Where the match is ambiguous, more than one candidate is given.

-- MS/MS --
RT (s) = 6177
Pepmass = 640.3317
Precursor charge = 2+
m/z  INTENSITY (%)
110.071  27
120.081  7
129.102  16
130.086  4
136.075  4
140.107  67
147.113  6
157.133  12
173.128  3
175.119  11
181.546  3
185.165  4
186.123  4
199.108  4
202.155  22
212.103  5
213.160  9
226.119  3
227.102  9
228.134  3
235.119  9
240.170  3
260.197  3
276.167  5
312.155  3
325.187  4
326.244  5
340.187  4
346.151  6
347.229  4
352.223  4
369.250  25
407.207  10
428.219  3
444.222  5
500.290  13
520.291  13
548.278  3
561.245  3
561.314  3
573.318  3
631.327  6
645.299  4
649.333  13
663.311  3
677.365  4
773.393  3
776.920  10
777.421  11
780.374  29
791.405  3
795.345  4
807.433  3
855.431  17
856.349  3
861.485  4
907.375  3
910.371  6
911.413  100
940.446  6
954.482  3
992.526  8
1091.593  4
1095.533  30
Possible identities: {"K[Propionyl]K[Propionyl]MMEIMTR": "85%"}
Error: -0.8 ppm
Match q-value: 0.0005
From protein: Small ribosomal subunit protein eS1 (RPS3A, P61247)
Location: 166-174
Taxon: Homo sapiens
Stretches of unproven order: none
Fragment ions: 157.133 a1; 175.119 y1; 276.167 y2; 352.223 b2-NH3; 369.250 b2; 407.207 y3; 500.290 b3; 520.291 y4; 631.327 b4; 649.333 y5; 780.374 y6; 911.413 y7; 1095.533 y8

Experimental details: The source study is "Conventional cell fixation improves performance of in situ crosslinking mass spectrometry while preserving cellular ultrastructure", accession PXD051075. Species in the dataset: Escherichia coli and Homo sapiens. Sample details: strain: A549; material: cells; treatment: 4% formaldehyde fixation; dose: 1 mM labeling reagent; time: 30 min labeling; medium: Ham's F-12K with 10% FBS. Protease: trypsin. Spectra were acquired by HCD fragmentation; the instrument was Orbitrap Eclipse.